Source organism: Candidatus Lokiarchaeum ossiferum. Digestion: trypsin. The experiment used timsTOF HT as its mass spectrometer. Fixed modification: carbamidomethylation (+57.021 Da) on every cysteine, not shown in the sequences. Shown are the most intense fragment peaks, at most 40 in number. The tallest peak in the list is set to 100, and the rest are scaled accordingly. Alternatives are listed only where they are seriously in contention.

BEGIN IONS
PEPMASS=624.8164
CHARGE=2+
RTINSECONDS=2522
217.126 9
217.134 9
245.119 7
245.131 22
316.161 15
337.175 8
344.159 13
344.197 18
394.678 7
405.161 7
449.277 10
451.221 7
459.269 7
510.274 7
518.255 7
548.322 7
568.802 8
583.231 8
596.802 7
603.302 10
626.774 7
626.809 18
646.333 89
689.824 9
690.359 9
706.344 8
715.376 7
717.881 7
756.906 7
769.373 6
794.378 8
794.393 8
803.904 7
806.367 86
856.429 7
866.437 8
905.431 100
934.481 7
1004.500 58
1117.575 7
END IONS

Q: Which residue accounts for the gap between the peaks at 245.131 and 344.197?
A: A difference of 99.066 is observed; it matches valine (V), residue mass 99.068.

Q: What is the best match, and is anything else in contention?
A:
* MIVVCPTCLR 0.99

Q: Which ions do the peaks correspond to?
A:
905.43 → y7
646.33 → y5
806.37 → y6
1004.50 → y8
245.13 → b2
344.20 → b3
603.30 → b5
217.13 → a2
1117.58 → y9
394.68 → y6-H2O++

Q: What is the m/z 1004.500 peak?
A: The ion y8 accounts for m/z 1004.500: the last 8 residues (VVCPTCLR), charge 1+.

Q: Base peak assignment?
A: m/z 905.431 is y7: the last 7 residues (VCPTCLR), charge 1+.